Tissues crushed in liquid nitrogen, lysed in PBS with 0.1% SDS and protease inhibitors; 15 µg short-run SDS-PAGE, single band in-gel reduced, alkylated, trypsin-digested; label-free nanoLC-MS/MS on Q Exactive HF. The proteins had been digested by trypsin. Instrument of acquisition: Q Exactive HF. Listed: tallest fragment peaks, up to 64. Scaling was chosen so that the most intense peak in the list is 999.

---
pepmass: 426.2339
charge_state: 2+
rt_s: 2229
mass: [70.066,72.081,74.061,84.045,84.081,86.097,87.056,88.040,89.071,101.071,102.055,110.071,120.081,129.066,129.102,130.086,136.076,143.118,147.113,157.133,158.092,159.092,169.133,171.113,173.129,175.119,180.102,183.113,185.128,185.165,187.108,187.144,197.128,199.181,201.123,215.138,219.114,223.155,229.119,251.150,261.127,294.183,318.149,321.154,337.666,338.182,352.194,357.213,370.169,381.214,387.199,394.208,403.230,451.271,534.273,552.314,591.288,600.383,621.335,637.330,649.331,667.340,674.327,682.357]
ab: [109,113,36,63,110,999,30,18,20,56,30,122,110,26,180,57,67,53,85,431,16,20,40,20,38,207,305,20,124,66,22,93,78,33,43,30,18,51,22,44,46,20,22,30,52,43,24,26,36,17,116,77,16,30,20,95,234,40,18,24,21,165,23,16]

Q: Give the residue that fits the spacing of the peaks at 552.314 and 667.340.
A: They sit 115.026 apart, and that matches aspartate (D) (residue mass 115.027).

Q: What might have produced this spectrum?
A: ALDTIYR [0.99]

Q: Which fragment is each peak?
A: 74.061 (immonium T), 86.097 (immonium L/I), 88.040 (immonium D), 136.076 (immonium Y), 157.133 (a2), 158.092 (y1-NH3), 175.119 (y1), 185.128 (b2), 187.144 (internal TI-CO), 197.128 (internal TI-H2O), 201.123 (internal LD-CO), 215.138 (internal TI), 229.119 (internal LD), 321.154 (y2-NH3), 338.182 (y2), 451.271 (y3), 552.314 (y4), 649.331 (y5-H2O), 667.340 (y5)

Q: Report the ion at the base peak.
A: For m/z 86.097, the assignment is immonium L/I: the immonium ion of leucine or isoleucine.

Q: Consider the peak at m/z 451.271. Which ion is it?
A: The ion y3 accounts for m/z 451.271: the last 3 residues (IYR), charge 1+.

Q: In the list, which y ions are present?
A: y1, y2, y3, y4 and y5.